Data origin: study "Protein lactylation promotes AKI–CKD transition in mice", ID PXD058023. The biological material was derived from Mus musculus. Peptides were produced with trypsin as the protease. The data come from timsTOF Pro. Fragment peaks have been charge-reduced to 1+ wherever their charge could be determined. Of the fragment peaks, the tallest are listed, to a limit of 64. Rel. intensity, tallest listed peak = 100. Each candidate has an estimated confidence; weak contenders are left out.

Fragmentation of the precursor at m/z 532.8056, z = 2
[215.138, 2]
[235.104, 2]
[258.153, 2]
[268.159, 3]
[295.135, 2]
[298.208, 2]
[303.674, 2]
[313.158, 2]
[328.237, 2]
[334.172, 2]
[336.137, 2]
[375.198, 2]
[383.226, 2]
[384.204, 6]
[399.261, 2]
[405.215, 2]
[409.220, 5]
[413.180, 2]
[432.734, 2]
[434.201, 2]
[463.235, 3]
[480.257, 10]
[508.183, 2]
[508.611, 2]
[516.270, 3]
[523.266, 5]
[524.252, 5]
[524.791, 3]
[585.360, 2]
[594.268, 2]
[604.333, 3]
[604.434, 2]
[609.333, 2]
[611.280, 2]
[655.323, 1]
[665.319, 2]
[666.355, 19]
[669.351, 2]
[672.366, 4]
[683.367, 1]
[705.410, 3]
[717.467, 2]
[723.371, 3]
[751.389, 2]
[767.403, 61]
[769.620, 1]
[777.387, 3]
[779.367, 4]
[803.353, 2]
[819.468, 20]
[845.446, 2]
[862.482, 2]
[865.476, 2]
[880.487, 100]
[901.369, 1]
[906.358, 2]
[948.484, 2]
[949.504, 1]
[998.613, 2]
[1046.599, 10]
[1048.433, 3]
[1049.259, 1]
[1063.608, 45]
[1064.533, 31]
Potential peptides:
1. AIITK(cm)SFAR | 75%
Annotation: 215.138 (internal IT), 298.208 (b(3)), 375.198 (y(6)-H2O²⁺), 384.204 (y(6)²⁺), 399.261 (b(4)), 463.235 (y(4)-NH3), 480.257 (y(4)), 585.360 (b(5)), 666.355 (y(5)), 767.403 (y(6)), 819.468 (b(7)), 862.482 (y(7)-H2O), 880.487 (y(7))